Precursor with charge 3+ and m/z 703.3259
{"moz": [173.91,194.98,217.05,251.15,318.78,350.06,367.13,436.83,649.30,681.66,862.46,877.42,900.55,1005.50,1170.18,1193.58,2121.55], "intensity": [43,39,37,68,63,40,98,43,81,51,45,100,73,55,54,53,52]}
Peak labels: {"y8": 877.42, "y6": 649.30, "y9": 1005.50}
Potential peptides:
  QDASAELEQMKEVGANMEK, 0.60

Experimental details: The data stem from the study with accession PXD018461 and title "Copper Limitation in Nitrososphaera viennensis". The biological material was derived from Nitrososphaera viennensis EN76. Conditions of this sample: strain: EN76; material: cells; treatment: copper limitation (TETA chelator); time: 13 days; extract: TRIzol protein extract. enzyme=trypsin. Instrument for these spectra: Q Exactive Plus. Where isotope peaks gave a fragment's charge, it was converted to its singly charged m/z.